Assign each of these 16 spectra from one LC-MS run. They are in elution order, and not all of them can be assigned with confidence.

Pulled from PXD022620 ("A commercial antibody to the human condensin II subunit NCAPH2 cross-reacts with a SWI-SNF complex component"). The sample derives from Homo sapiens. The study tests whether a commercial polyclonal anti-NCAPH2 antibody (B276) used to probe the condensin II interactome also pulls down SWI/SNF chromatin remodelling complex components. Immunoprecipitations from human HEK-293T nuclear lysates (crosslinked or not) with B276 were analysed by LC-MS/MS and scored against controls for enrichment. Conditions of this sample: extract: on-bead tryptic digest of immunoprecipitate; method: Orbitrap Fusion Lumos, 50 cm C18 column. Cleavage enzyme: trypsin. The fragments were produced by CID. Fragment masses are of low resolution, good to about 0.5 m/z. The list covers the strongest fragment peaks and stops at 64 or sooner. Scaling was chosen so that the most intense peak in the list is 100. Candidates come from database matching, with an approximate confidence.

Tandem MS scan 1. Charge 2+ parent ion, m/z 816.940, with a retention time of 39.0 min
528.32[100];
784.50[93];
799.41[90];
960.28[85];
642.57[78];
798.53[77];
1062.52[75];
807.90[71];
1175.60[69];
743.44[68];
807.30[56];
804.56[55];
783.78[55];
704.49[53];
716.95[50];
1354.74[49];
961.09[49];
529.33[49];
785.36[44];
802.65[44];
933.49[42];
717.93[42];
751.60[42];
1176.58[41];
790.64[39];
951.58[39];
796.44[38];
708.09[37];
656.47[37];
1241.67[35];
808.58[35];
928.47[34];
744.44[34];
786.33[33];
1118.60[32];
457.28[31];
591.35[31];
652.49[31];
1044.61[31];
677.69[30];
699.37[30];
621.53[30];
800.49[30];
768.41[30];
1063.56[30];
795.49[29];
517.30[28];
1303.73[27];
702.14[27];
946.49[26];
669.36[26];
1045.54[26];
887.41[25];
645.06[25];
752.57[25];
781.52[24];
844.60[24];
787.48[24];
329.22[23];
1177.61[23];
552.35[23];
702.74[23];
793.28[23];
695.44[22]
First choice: AKEKLENDIAEIMK with an M+1 precursor
Chance of being right: 99%
Modified residues: none; Formula: C70H122N18O24S; Backbone bonds with an ion: 9 of 13; Observed mass: 1631.865 Da (M+1 peak); Stretches of unproven order: A1-K2, N7-D8, A10-E11, M13-K14
Fragment assignments: {"329.22": "b3", "457.28": "b4", "552.35": "b5-H2O", "591.35": "y5", "621.53": "b11 2+", "652.49": "y11 2+", "699.37": "b6", "704.49": "y6", "716.95": "y12 2+", "795.49": "b7-H2O", "807.30": "p-H2O 2+", "928.47": "b8", "933.49": "y8", "1062.52": "y9", "1063.56": "y9 M+1", "1175.60": "y10", "1176.58": "y10 M+1", "1241.67": "b11", "1303.73": "y11", "1354.74": "b12"}

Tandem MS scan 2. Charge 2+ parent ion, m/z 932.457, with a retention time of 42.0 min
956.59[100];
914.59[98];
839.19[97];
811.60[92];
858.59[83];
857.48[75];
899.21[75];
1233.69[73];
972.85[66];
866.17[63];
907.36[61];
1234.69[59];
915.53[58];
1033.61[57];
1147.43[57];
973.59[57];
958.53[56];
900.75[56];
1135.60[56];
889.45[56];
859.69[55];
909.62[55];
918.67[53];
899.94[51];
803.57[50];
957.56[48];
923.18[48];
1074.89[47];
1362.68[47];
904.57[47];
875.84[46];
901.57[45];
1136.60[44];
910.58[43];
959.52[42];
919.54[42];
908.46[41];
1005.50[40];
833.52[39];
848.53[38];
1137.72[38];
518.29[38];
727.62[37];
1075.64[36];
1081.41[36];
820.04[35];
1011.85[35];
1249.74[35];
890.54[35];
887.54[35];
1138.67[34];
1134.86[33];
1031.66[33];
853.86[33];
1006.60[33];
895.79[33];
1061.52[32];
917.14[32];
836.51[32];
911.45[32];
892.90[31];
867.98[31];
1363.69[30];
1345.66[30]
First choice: GEAGWEGGYPEIVKENK with an M+1 precursor
Chance of being right: 99%
Modified residues: none; Formula: C83H123N21O28; Backbone bonds with an ion: 6 of 16; Observed mass: 1862.899 Da (M+1 peak); Stretches of unproven order: G1-E2, G4-W5, G7-Y9, P10-V13, K14-K17
Fragment assignments: {"518.29": "y4", "803.57": "y14 2+", "839.19": "y15 2+", "907.36": "b9", "908.46": "b9 M+1", "923.18": "p-H2O 2+", "956.59": "y8", "957.56": "y8 M+1", "1233.69": "y11", "1234.69": "y11 M+1", "1345.66": "b13", "1362.68": "y12", "1363.69": "y12 M+1"}

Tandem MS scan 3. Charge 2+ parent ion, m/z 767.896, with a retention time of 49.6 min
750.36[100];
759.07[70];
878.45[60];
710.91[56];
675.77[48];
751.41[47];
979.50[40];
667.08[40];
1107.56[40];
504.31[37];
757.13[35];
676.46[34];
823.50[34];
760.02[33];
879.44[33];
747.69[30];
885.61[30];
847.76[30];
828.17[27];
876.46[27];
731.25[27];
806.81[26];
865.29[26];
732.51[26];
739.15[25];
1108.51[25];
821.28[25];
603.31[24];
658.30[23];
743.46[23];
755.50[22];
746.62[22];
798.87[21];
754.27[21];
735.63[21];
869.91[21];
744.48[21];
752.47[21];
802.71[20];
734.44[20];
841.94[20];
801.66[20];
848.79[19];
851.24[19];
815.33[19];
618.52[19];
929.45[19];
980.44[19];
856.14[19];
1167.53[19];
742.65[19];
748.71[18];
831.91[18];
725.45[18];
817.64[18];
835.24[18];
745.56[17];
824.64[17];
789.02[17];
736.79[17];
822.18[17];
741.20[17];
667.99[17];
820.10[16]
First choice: AIN[Deamidated]QQTGAFVEISR
Chance of being right: 60%
Could also be: AINQ[Deamidated]QTGAFVEISR 25%; AINQQ[Deamidated]TGAFVEISR 10%
These differ only in where the modification sits.
Observed mass: 1533.777 Da
Fragment assignments, taking the likeliest candidate: {"504.31": "y4", "603.31": "y5", "618.52": "y11 2+", "675.77": "y12 2+", "750.36": "y6", "751.41": "y6 M+1", "759.07": "p-H2O 2+", "821.28": "y7", "878.45": "y8", "879.44": "y8 M+1", "979.50": "y9", "980.44": "y9 M+1", "1107.56": "y10", "1108.51": "y10 M+1"}

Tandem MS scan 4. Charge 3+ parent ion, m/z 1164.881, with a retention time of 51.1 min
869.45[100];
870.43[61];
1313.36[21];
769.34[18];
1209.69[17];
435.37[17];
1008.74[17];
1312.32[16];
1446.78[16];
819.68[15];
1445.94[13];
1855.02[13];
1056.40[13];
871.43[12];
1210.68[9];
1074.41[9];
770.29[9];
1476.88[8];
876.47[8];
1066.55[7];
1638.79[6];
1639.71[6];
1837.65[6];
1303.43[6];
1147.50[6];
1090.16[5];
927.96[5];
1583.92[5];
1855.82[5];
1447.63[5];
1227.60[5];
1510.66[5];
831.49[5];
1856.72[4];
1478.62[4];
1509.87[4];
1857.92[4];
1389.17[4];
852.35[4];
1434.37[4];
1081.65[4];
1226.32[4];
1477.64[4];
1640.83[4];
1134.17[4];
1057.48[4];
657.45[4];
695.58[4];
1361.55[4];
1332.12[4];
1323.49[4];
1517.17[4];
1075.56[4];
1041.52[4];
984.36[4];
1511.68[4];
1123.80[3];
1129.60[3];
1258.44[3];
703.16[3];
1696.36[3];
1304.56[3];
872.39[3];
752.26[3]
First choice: LNVFKNDQDTWDYTNPNLSGQGDPGSNPNKR with an M+1 precursor
Chance of being right: 40%
Could also be: LNVFKNDQDTWDYTNPN[Deamidated]LSGQGDPGSNPNKR 20%; LNVFKNDQDTWDYTN[Deamidated]PNLSGQGDPGSNPNKR 10%; LNVFKNDQDTWDYTNPNLSGQ[Deamidated]GDPGSNPNKR 10%
Observed mass: 3491.621 Da (M+1 peak)
Fragment assignments, taking the likeliest candidate: {"435.37": "y8 2+", "657.45": "y13 2+", "819.68": "y16 2+", "831.49": "b7", "852.35": "y8-NH3", "869.45": "y8", "870.43": "y8 M+1", "876.47": "y17 2+", "927.96": "b15 2+", "984.36": "y9", "1008.74": "y19 2+", "1041.52": "y10", "1056.40": "b9-H2O", "1074.41": "b9", "1075.56": "b9 M+1", "1090.16": "b18 2+", "1209.69": "y22 2+", "1312.32": "b23 2+", "1313.36": "y13", "1361.55": "b11", "1445.94": "y26 2+", "1476.88": "b12", "1509.87": "y27 2+", "1855.02": "b15", "1855.82": "b15 M+1"}

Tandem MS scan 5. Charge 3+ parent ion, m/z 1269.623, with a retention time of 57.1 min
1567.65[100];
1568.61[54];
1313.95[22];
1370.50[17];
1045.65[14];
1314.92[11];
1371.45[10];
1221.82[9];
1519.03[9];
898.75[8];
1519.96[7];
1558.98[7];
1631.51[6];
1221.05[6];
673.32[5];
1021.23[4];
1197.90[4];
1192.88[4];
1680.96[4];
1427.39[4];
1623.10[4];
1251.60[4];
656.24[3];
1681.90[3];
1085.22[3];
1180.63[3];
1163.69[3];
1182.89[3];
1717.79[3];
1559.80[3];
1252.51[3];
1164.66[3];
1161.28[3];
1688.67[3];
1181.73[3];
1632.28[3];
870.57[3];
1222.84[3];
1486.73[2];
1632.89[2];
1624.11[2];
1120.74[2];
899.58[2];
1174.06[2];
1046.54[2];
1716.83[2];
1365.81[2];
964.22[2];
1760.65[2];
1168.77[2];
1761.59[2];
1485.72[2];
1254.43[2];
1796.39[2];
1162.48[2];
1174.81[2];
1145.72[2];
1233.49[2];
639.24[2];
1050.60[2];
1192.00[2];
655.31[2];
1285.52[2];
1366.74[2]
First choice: SQASGNQPPSILGQGGSAQNMGPRPGAPSQGLFGQPSSR with an M+1 precursor
Chance of being right: 35%
Could also be: SQASGNQPPSILGQGGSAQNMGPRPGAPSQGLFGQ[Deamidated]PSSR 20%; SQASGNQPPSILGQGGSAQNMGPRPGAPSQ[Deamidated]GLFGQPSSR 20%; SQASGNQPPSILGQGGSAQN[Deamidated]MGPRPGAPSQGLFGQPSSR 5%
Observed mass: 3805.847 Da (M+1 peak)
Fragment assignments, taking the likeliest candidate: {"656.24": "b7-NH3", "673.32": "b7", "964.22": "y19 2+", "1021.23": "y20 2+", "1045.65": "y32 3+", "1085.22": "y21 2+", "1120.74": "y22 2+", "1161.28": "b24 2+", "1180.63": "b12", "1181.73": "b12 M+1", "1192.88": "y24 2+", "1221.05": "y25 2+", "1313.95": "y27 2+", "1370.50": "y28 2+", "1485.72": "y15", "1519.03": "y31 2+", "1567.65": "y32 2+", "1631.51": "y33 2+", "1680.96": "b35 2+", "1716.83": "y35 2+", "1760.65": "y36 2+"}

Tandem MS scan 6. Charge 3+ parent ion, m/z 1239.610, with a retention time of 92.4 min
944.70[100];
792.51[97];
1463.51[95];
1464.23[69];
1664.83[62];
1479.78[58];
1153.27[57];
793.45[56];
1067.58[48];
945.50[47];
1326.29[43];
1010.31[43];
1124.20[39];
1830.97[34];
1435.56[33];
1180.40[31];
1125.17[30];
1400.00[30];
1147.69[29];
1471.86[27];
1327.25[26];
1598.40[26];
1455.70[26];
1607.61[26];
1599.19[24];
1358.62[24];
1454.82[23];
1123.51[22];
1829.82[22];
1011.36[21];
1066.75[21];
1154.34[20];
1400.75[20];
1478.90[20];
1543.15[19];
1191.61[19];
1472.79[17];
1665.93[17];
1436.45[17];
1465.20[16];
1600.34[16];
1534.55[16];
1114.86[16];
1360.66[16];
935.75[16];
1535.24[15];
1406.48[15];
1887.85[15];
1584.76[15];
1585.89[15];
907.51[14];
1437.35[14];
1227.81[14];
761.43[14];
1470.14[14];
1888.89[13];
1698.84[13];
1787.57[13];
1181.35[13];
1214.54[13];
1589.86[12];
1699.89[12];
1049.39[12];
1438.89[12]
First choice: FNKDQQSAFYEILNMPNLNEEQRN[Deamidated]GFIQSLK
Chance of being right: 80%
Observed mass: 3715.808 Da
Fragment assignments: {"761.43": "b6", "792.51": "y7", "793.45": "y7 M+1", "907.51": "y8", "944.70": "y16 2+", "1010.31": "y17 2+", "1049.39": "b9-NH3", "1123.51": "y19 2+", "1180.40": "y20 2+", "1191.61": "y10", "1326.29": "y22 2+", "1358.62": "b11", "1400.00": "y23 2+", "1435.56": "y24 2+", "1463.51": "b24 2+", "1471.86": "b12", "1472.79": "b12 M+1", "1478.90": "y25 2+", "1543.15": "y26 2+", "1584.76": "b13", "1585.89": "b13 M+1", "1698.84": "b14", "1699.89": "b14 M+1", "1829.82": "b15", "1887.85": "y16", "1888.89": "y16 M+1"}

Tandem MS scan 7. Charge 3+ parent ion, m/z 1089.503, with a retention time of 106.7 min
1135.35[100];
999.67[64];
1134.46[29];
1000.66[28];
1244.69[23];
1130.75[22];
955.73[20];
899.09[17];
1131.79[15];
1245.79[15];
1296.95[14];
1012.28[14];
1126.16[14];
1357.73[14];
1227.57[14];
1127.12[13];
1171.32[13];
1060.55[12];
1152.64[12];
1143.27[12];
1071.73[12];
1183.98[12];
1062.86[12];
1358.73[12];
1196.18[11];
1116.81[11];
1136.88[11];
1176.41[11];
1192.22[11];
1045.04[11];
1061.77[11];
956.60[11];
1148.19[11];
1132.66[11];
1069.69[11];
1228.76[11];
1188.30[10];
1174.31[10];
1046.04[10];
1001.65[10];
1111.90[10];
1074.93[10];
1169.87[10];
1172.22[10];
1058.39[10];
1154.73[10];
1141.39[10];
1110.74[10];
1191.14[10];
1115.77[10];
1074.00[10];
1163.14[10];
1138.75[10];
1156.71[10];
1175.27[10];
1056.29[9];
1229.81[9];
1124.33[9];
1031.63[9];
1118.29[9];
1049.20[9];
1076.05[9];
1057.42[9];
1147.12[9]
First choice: ADN[Ammonia-loss]NFNKEQQNAFYEILNMPNLNEEQR
Chance of being right: 10%
Could also be: ADNN[Ammonia-loss]FNKEQQNAFYEILNMPNLNEEQR 10%; ADNNFN[Ammonia-loss]KEQQNAFYEILNMPNLNEEQR 10%
These differ only in where the modification sits.
Observed mass: 3265.487 Da
Fragment assignments, taking the likeliest candidate: {"899.09": "b15 2+", "955.73": "b16 2+ or y15 2+", "999.67": "y8", "1000.66": "y8 M+1", "1012.28": "b17 2+", "1130.75": "y9", "1131.79": "y9 M+1", "1176.41": "y19 2+", "1244.69": "y10", "1245.79": "y10 M+1", "1296.95": "b22 2+", "1357.73": "y11 or b12"}

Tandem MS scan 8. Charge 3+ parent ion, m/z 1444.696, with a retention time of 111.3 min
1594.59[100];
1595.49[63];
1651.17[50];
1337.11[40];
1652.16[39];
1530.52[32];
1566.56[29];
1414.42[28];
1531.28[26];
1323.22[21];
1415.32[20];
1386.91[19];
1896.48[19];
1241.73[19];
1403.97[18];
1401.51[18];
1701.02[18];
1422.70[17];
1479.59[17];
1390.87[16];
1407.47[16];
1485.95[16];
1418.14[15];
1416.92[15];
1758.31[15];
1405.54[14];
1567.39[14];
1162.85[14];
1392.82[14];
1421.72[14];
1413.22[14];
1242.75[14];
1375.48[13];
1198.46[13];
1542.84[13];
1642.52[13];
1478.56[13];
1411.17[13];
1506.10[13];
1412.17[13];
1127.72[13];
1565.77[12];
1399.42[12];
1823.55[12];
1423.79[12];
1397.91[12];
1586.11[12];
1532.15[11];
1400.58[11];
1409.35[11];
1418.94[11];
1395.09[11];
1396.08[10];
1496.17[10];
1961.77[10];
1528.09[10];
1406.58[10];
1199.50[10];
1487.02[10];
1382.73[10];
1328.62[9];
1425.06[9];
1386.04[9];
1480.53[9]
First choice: QALVEFEDVLGACNAVNYAADN[+0.9840]QIYIAGHPAFVNYSTSQK
Chance of being right: 30%
Could also be: QALVEFEDVLGACNAVNYAADNQ[+0.9840]IYIAGHPAFVNYSTSQK 15%; QALVEFEDVLGACNAVNYAADNQIYIAGHPAFVN[+0.9840]YSTSQK 15%; QALVEFEDVLGACN[+0.9840]AVNYAADNQIYIAGHPAFVNYSTSQK 10%
These differ only in where the modification sits.
Observed mass: 4331.066 Da
Fragment assignments, taking the likeliest candidate: {"1127.72": "y20 2+", "1241.73": "y11", "1242.75": "y11 M+1", "1337.11": "y24 2+", "1386.91": "y25 2+", "1479.59": "y27 2+", "1530.52": "y28 2+", "1566.56": "y29 2+", "1594.59": "y30 2+ or b30 2+", "1651.17": "y31 2+", "1701.02": "y32 2+", "1758.31": "y33 2+", "1896.48": "y35 2+"}

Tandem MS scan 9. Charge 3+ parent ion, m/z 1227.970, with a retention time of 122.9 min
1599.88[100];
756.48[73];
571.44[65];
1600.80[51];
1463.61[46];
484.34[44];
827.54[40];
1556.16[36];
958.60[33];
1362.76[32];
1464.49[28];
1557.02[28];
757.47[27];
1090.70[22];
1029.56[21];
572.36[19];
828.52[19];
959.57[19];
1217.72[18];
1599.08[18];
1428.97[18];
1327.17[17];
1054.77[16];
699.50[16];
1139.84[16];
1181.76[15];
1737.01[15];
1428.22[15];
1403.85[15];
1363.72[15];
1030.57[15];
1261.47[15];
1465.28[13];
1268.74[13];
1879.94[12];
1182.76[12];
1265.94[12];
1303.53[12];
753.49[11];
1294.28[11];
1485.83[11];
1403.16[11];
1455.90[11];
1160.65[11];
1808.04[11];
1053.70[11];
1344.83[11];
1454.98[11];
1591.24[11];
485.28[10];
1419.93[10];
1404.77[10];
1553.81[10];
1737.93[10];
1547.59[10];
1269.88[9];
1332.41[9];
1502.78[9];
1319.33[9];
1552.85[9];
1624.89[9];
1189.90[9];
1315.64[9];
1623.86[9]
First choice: AQAALQAVNSVQSGN[Deamidated]LALAASAAAVDAGMAMAGQSPVLR
Chance of being right: 50%
Could also be: AQAALQAVN[Deamidated]SVQSGNLALAASAAAVDAGMAMAGQSPVLR 10%; AQAALQAVNSVQ[Deamidated]SGNLALAASAAAVDAGMAMAGQSPVLR 10%
These differ only in where the modification sits.
Observed mass: 3680.888 Da
Fragment assignments, taking the likeliest candidate: {"484.34": "y4", "485.28": "y4 M+1", "571.44": "y5", "572.36": "y5 M+1", "699.50": "y6", "753.49": "b8", "756.48": "y7", "757.47": "y7 M+1", "827.54": "y8", "828.52": "y8 M+1", "958.60": "y9", "959.57": "y9 M+1", "1029.56": "y10 or y22 2+", "1053.70": "b11", "1090.70": "b24 2+", "1160.65": "y11", "1181.76": "b12", "1182.76": "b12 M+1", "1217.72": "y12", "1268.74": "b13", "1269.88": "b13 M+1", "1315.64": "y28 2+", "1327.17": "b29 2+", "1362.76": "b30 2+", "1403.85": "y14", "1404.77": "y14 M+1", "1428.22": "b31 2+", "1454.98": "b32-H2O 2+", "1463.61": "b32 2+", "1485.83": "y15-NH3", "1502.78": "y15", "1553.81": "b16", "1556.16": "b34 2+", "1599.88": "b35 2+", "1879.94": "b20"}

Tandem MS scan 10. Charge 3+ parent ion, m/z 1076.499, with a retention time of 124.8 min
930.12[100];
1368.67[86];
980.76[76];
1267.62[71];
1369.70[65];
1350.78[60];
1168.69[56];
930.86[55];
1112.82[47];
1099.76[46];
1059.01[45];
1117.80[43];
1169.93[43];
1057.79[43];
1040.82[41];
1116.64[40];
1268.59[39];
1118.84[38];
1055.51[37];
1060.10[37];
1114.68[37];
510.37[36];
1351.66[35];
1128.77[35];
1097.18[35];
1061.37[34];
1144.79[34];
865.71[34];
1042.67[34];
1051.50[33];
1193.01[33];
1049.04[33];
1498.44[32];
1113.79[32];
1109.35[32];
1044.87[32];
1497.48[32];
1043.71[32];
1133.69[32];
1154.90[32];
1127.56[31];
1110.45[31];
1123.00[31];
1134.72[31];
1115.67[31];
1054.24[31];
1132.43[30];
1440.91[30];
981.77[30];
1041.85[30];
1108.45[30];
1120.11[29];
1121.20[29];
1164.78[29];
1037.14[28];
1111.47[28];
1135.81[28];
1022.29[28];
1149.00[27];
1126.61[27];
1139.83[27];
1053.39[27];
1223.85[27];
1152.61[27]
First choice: AMFESQSEDELTPFDMSIQCIQSVYISK with an M+1 precursor
Chance of being right: 85%
Observed mass: 3226.475 Da (M+1 peak)
Fragment assignments: {"510.37": "y4", "930.12": "b16 2+ or y16 2+", "980.76": "y17 2+", "1037.14": "y18 2+", "1126.61": "a10", "1168.69": "y10", "1223.85": "y21 2+", "1267.62": "b11", "1268.59": "b11 M+1", "1368.67": "b12", "1369.70": "b12 M+1", "1440.91": "b25 2+", "1497.48": "b26 2+"}

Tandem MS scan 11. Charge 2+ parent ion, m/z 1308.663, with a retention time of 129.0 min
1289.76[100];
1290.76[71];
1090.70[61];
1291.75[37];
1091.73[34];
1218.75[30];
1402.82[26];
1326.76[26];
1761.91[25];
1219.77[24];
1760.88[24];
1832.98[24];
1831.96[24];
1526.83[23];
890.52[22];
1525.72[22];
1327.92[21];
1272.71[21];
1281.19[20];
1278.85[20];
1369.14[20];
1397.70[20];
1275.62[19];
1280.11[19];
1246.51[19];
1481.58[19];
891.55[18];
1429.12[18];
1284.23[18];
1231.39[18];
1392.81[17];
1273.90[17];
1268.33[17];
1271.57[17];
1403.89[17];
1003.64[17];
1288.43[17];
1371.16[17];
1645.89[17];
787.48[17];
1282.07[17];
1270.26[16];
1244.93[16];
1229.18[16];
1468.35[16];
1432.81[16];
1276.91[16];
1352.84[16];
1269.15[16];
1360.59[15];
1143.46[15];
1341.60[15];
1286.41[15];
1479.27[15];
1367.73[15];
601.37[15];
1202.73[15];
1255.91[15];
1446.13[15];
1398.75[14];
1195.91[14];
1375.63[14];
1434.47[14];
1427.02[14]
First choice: AFAFVTFADDQIAQSLCGEDLIIK with an M+1 precursor
Chance of being right: 90%
Observed mass: 2615.311 Da (M+1 peak)
Fragment assignments: {"601.37": "y5", "787.48": "y7", "890.52": "y8", "1003.64": "y9", "1090.70": "y10", "1091.73": "y10 M+1", "1218.75": "y11", "1219.77": "y11 M+1", "1272.71": "y12-NH3 or y23 2+", "1289.76": "y12", "1290.76": "y12 M+1", "1326.76": "b12", "1327.92": "b12 M+1", "1397.70": "b13", "1398.75": "b13 M+1", "1402.82": "y13", "1403.89": "y13 M+1", "1525.72": "b14", "1526.83": "b14 M+1", "1645.89": "y15", "1760.88": "y16", "1761.91": "y16 M+1", "1831.96": "y17", "1832.98": "y17 M+1"}

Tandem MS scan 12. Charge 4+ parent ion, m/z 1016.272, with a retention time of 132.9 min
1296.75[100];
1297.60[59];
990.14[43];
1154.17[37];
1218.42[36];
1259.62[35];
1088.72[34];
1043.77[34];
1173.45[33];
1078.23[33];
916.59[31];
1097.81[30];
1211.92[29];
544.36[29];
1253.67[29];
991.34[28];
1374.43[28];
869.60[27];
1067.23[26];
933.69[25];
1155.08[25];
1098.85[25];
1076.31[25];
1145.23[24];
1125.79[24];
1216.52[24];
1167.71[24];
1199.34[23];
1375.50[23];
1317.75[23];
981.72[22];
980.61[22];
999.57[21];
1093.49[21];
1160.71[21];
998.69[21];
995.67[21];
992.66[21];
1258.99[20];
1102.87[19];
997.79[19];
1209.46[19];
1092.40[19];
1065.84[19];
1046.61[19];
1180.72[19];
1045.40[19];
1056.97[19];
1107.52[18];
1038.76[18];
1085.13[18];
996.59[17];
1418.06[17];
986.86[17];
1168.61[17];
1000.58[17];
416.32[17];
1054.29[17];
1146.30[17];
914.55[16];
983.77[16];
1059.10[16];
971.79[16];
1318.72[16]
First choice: QSLEASLAETEGRYCVQLSQIQAQISALEEQLQQIR with an M+1 precursor
Chance of being right: 85%
Observed mass: 4061.059 Da (M+1 peak)
Fragment assignments: {"416.32": "y3", "544.36": "y4", "869.60": "b16 2+", "914.55": "y7", "933.69": "b17 2+", "990.14": "b18 2+", "998.69": "y17 2+", "1043.77": "y8", "1088.72": "b20-H2O 2+", "1097.81": "b20 2+", "1145.23": "b21-H2O 2+", "1154.17": "b21 2+", "1216.52": "b12", "1218.42": "b22 2+", "1253.67": "b23 2+", "1317.75": "b24 2+", "1374.43": "b25 2+", "1418.06": "b26 2+"}

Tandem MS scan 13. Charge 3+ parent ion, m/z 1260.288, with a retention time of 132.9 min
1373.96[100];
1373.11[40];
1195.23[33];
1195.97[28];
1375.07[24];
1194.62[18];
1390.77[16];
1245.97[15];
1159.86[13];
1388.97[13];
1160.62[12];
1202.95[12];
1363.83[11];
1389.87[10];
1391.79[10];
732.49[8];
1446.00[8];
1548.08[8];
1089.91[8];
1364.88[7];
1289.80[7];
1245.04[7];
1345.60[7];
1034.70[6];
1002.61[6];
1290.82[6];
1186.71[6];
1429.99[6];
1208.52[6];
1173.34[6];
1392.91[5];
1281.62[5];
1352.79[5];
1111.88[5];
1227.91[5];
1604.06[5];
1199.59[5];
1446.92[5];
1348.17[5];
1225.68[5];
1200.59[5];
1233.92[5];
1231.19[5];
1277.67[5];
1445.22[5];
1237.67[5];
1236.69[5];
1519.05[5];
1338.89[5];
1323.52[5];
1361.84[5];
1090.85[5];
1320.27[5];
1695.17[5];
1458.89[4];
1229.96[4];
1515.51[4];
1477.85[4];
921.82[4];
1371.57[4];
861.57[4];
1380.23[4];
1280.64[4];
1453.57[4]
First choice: VDDEILGFISEATPLGGIQAASTESCNQQLDLALCR with an M+1 precursor
Chance of being right: 85%
Observed mass: 3777.842 Da (M+1 peak)
Fragment assignments: {"861.57": "a8", "1002.61": "b9", "1194.62": "y23 2+", "1289.80": "b12", "1290.82": "b12 M+1", "1363.83": "y12", "1364.88": "y12 M+1", "1388.97": "y27 2+", "1390.77": "b13", "1391.79": "b13 M+1", "1519.05": "y29 2+", "1604.06": "y31 2+"}

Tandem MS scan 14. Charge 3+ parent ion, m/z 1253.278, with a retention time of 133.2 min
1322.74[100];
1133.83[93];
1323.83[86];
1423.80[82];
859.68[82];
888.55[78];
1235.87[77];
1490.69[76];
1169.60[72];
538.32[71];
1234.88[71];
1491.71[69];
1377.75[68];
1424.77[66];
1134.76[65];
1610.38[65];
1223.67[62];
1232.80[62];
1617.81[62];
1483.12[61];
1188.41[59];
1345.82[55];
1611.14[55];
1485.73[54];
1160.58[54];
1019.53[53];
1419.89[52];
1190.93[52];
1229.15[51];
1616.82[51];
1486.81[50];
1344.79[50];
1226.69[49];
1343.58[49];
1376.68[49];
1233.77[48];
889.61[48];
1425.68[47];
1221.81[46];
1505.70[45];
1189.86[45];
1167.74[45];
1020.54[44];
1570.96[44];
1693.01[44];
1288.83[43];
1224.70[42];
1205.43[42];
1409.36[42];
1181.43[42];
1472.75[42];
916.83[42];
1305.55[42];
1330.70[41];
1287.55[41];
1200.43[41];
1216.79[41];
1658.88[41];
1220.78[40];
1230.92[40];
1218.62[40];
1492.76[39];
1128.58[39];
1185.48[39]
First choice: GLDEEGEEESSAGSLPLVSVSLFTPLTAAEMAPYMK with an M+2 precursor
Chance of being right: 60%
Observed mass: 3756.812 Da (M+2 peak)
Fragment assignments: {"538.32": "y4", "1133.83": "y21 2+", "1322.74": "y12", "1323.83": "y12 M+1", "1423.80": "y13", "1424.77": "y13 M+1", "1490.69": "b15", "1491.71": "b15 M+1", "1570.96": "y14"}

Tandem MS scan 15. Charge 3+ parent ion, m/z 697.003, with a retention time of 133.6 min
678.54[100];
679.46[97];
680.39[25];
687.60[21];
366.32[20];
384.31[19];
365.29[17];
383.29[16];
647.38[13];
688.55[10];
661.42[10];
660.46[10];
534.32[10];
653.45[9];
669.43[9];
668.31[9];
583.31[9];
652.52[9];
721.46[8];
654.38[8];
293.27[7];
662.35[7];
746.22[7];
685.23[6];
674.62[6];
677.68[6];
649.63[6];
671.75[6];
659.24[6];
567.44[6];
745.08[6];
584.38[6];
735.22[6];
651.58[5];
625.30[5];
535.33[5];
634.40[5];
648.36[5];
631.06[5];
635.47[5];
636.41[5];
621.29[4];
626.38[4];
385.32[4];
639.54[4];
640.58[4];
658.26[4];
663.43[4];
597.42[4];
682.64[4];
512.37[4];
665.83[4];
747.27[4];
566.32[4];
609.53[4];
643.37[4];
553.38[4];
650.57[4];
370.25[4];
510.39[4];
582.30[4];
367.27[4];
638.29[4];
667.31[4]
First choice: YEELAESVEEYVLDMLR with an M+1 precursor
Chance of being right: 70%
Observed mass: 2087.987 Da (M+1 peak)
Fragment assignments: {"293.27": "b2", "534.32": "y4", "647.38": "y5", "648.36": "y5 M+1", "721.46": "b12 2+"}

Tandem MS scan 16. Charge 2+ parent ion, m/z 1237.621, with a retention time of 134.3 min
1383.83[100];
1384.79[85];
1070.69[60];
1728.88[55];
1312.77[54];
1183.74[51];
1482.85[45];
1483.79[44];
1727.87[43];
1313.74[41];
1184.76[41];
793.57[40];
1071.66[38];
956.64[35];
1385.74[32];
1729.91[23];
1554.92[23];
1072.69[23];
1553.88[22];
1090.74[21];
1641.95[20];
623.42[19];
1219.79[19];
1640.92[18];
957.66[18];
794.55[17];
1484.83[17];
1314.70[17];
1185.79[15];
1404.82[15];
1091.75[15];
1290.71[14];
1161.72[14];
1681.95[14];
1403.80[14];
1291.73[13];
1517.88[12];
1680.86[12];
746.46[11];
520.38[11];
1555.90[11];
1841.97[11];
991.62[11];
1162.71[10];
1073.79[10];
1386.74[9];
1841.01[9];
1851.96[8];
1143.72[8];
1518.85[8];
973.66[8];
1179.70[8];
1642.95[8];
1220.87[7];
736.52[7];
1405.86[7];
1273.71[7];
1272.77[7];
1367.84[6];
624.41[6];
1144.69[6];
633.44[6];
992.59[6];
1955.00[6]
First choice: FQEDLISSAVAELNYGLCLMTR with an M+1 precursor
Chance of being right: 75%
Could also be: FQEDLISSAVAELN[+0.9840]YGLCLMTR 15%
The 1 Da shift has two readings: isotope or deamidation.
Observed mass: 2473.227 Da (M+1 peak)
Fragment assignments, taking the likeliest candidate: {"520.38": "b4 or y4", "623.42": "y5", "624.41": "y5 M+1", "633.44": "b5", "736.52": "y6", "746.46": "b6", "793.57": "y7", "794.55": "y7 M+1", "956.64": "y8", "957.66": "y8 M+1", "973.66": "b9-H2O", "991.62": "b9", "992.59": "b9 M+1", "1070.69": "y9", "1071.66": "y9 M+1", "1090.74": "b10", "1091.75": "b10 M+1", "1143.72": "b11-H2O", "1161.72": "b11", "1162.71": "b11 M+1", "1183.74": "y10", "1184.76": "y10 M+1", "1272.77": "b12-H2O", "1273.71": "b12-NH3", "1290.71": "b12", "1291.73": "b12 M+1", "1312.77": "y11", "1313.74": "y11 M+1", "1383.83": "y12", "1384.79": "y12 M+1", "1403.80": "b13", "1404.82": "b13 M+1", "1482.85": "y13", "1483.79": "y13 M+1", "1517.88": "b14", "1518.85": "b14 M+1", "1553.88": "y14", "1554.92": "y14 M+1", "1640.92": "y15", "1641.95": "y15 M+1", "1680.86": "b15", "1681.95": "b15 M+1", "1727.87": "y16", "1728.88": "y16 M+1", "1841.01": "y17", "1841.97": "y17 M+1"}